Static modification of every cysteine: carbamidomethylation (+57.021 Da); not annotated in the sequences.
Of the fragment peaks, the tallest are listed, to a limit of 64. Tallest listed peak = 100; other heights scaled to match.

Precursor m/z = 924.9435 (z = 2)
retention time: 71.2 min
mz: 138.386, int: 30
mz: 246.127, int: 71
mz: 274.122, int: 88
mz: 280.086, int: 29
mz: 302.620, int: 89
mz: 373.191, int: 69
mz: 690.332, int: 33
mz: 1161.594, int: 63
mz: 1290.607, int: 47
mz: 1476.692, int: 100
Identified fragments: y6+ = 690.332 | y11+ = 1161.594 | y12+ = 1290.607 | y13+ = 1476.692 | b2+ = 274.122 | b3+ = 373.191 | a2+ = 246.127
Best match: CLVWEGSVLDSEEGIR
Match confidence: good, 90%
Could also be: nothing close
Mods: only the fixed ones
Precursor error: +0.0 ppm
Cleavages seen: 5 of 15
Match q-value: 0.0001
Source protein: Citrate synthase (ASPBRDRAFT_45597, A0A1L9UC89)
Measured neutral mass: 1847.872 Da
Order taken from the database: C1-L2, G6-D10, S11-R16

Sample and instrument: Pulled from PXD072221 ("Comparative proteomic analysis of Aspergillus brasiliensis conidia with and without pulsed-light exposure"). This sample is of Aspergillus brasiliensis CBS 101740 origin. The sample: strain: CBS 101740; material: conidia; treatment: pulsed light; dose: 1.24 J/cm2. Digested with trypsin. Spectra from Q Exactive HF.